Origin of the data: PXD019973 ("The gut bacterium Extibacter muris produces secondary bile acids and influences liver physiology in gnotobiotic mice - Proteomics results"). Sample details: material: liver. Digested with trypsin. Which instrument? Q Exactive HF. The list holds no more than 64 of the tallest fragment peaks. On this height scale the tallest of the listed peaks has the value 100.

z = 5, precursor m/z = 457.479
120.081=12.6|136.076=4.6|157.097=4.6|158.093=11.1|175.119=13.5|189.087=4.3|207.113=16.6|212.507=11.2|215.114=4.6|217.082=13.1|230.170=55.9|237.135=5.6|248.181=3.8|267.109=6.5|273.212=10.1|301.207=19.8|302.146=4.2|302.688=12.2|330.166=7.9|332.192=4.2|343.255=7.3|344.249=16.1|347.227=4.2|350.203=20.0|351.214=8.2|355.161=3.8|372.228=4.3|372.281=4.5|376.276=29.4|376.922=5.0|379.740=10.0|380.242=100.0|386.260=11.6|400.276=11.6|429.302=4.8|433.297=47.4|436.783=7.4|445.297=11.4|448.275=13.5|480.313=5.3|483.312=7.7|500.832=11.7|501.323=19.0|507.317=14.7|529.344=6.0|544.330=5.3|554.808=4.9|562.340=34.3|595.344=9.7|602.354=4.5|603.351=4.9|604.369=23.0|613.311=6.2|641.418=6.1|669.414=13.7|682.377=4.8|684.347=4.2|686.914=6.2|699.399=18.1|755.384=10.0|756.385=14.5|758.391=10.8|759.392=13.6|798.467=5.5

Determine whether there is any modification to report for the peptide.
Yes, list a TMT 6/10/11-plex tag on K2, a TMT 6/10/11-plex tag on K5 and a TMT 6/10/11-plex tag on K15.

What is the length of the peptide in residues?
Its length is 15 residues.

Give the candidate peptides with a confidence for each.
GK(tmt)DIK(tmt)GVSEIVHEGK(tmt)
P(correct): 0.99

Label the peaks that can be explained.
mz,ion
230.170,tag ion
330.166,int SEI
350.203,y4(2+)
376.276,y1
433.297,y2
500.832,b5(2+)
529.344,b6(2+)
544.330,y3-18
562.340,y3
682.377,y4-17
686.914,b9(2+)
699.399,y4
798.467,y5